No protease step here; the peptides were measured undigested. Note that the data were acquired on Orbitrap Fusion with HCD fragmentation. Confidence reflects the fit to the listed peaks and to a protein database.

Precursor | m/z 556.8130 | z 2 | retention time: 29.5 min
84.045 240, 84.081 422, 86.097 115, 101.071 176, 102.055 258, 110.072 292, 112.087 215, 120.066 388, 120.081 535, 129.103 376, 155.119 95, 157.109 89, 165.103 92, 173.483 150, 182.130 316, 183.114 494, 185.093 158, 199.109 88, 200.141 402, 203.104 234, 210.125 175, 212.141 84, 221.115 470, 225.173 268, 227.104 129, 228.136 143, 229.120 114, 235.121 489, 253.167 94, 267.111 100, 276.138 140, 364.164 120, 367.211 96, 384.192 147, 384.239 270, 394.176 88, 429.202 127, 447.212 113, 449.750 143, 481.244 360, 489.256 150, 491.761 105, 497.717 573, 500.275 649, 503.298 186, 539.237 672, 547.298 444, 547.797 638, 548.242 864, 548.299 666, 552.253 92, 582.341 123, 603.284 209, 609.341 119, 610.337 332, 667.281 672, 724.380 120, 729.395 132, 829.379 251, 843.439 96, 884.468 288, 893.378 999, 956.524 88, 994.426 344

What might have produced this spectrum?
RLNPENRTL, probability 99%

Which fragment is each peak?
immonium E-H2O 84.05, immonium L/I 86.10, immonium E 102.06, immonium R-NH3 112.09, b2-NH3 253.17, b3-NH3 367.21, b3 384.24, y4 503.30, precursor-NH3^2 548.30, a5 582.34, b5 610.34, b6 724.38, y6 729.40, y7 843.44, y8 956.52
Looks chimeric with: KM(ox)FEDPETT (2+, m/z 557.24): y1 120.07, y2 221.12, b2 276.14, y4 447.21, b4 552.25, b5 667.28, b7 893.38, b8 994.43